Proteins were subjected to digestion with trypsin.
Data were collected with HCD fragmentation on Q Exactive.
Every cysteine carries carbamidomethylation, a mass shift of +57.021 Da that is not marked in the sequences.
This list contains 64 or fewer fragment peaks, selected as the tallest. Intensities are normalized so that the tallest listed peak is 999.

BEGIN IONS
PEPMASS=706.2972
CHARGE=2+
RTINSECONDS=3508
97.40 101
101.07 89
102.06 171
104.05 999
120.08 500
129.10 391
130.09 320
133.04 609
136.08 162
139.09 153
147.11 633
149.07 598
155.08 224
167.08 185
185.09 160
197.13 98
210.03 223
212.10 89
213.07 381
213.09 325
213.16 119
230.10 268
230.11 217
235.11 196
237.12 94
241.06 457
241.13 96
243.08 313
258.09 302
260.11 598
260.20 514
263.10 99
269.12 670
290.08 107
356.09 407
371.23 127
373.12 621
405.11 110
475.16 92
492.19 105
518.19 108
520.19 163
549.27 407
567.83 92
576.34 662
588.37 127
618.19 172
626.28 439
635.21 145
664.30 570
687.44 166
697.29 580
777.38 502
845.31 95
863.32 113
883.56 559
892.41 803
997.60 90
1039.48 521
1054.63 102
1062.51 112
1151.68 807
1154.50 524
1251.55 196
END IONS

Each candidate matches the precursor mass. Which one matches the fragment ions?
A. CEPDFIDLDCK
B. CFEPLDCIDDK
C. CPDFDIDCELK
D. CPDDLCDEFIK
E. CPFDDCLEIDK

CPDFDIDCELK, choice C. b and y ions matched to peaks: 4 for A, 3 for B, 15 for C, 8 for D and 9 for E.

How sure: very strong, 99%
What each peak is:
147.11	y1
260.20	y2
549.27	y4
664.30	y5
777.38	y6
892.41	y7
1039.48	y8
1154.50	y9
1251.55	y10
626.28	y10^2+
258.09	b2
373.12	b3
520.19	b4
635.21	b5
863.32	b7
129.10	y1-H2O
130.09	y1-NH3
371.23	y3-H2O
845.31	b7-H2O
133.04	a1
230.10	a2
492.19	a4
697.29	prec-H2O^2+
185.09	internal-PD-CO
213.09	internal-PD
235.11	internal-DF-CO
263.10	internal-DF
290.08	internal-CE
405.11	internal-DCE
518.19	internal-IDCE
102.06	immonium E
120.08	immonium F